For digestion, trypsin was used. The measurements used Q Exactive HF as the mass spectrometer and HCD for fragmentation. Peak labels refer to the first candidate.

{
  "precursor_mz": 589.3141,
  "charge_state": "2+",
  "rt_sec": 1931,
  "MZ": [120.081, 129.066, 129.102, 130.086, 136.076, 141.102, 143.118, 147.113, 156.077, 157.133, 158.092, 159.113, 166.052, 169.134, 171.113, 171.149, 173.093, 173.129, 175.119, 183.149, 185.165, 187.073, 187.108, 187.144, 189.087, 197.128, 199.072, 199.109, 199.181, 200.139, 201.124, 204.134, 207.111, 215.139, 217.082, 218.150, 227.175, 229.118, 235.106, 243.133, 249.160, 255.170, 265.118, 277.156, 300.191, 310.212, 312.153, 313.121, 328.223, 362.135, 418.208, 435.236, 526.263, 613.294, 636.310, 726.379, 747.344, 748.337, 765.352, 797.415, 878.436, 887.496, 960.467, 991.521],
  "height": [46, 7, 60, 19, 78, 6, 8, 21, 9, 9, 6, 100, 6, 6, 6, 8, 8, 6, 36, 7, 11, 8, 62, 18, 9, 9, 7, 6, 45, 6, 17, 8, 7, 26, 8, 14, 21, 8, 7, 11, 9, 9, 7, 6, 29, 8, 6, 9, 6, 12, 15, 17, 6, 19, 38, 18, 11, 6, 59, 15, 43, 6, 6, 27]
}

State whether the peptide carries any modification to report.
No, none.

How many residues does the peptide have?
10 residues long.

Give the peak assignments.
159.11 -> a2, 136.08 -> immonium Y, 187.11 -> b2, 765.35 -> y6, 199.18 -> int LL-CO, 878.44 -> y7, 636.31 -> y5, 175.12 -> y1, 300.19 -> b3, 991.52 -> y8, 215.14 -> int LE-CO, 227.18 -> int LL, 435.24 -> y3, 418.21 -> y3-NH3, 243.13 -> int LE, 747.34 -> y6-H2O, 189.09 -> int ES-CO, 217.08 -> int ES, 199.07 -> int ES-H2O, 158.09 -> y1-NH3

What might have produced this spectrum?
#1 SVLLESNPYR [99%]

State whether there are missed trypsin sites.
No missed sites.

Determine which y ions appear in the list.
y1, y3, y5, y6, y7 and y8.

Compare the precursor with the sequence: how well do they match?
The m/z should be 589.3142 in theory, so the error is -0.2 ppm.

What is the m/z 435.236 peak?
It is y3 at m/z 435.236: the last 3 residues (PYR), charge 1+.